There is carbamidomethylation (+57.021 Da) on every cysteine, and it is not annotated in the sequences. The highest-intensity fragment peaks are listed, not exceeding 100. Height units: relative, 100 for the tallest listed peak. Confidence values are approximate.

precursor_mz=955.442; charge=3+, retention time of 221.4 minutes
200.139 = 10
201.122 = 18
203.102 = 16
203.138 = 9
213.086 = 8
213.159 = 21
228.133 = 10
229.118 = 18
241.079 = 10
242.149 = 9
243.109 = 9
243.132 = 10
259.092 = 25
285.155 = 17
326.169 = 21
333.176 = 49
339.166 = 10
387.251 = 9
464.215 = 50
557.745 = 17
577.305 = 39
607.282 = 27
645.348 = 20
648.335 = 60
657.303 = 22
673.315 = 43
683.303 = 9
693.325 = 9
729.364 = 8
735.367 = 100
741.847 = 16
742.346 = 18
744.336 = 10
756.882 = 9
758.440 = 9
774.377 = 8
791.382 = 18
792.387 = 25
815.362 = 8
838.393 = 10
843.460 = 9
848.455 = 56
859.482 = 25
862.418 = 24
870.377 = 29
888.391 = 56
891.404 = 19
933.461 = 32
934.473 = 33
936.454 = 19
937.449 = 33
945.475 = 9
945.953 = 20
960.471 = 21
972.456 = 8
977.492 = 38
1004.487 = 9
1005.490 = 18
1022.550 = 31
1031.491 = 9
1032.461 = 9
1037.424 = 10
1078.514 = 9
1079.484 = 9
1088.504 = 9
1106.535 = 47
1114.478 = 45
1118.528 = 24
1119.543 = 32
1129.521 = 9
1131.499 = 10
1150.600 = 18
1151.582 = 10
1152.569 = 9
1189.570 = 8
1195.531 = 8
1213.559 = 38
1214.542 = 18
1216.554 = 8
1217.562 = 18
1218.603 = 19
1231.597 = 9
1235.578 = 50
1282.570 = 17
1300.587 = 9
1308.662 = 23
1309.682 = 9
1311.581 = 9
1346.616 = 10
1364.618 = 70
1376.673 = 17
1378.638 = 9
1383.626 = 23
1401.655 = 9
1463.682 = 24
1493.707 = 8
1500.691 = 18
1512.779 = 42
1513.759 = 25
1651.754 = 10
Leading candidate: LVADEESGSPEVSTVEEEELSALMGEK
P(correct): 0.99
Mods: none
Calculated mass: 2863.3168 Da
Explained intensity: 50%
Bond coverage: 18 of 26
Measured neutral mass: 2863.304 Da
Order not fixed by the main ion series: L1-V2, A3-E6, G8-S9, P10-E11, G25-K27
What each peak is: int TV at 201.122 | b(2) at 213.159 | int EV at 229.118 | int EE-18 at 241.079 | int EL at 243.132 | int EE at 259.092 | int PEV at 326.169 | y(3) at 333.176 | y(4) at 464.215 | y(5) at 577.305 | y(6) at 648.335 | b(6) at 657.303 | y(7) at 735.367 | b(7) at 744.336 | y(8) at 848.455 | b(9)-18 at 870.377 | b(9) at 888.391 | y(9)-17 at 960.471 | y(9) at 977.492 | y(10) at 1106.535 | b(11) at 1114.478 | b(12)-18 at 1195.531 | b(12) at 1213.559 | y(11)-18 at 1217.562 | y(11) at 1235.578 | b(13)-18 at 1282.570 | b(13) at 1300.587 | y(12)-18 at 1346.616 | y(12) at 1364.618 | b(14)-18 at 1383.626 | y(13) at 1463.682 | b(15) at 1500.691 | y(15) at 1651.754

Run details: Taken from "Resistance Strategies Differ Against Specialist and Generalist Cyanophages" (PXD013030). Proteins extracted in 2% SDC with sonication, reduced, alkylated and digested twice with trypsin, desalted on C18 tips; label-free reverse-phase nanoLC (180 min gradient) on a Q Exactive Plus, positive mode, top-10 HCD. Sample details: organism: Synechococcus; treatment: cyanophage infection. Digestion of the proteins employed trypsin. Peptides were fragmented with HCD.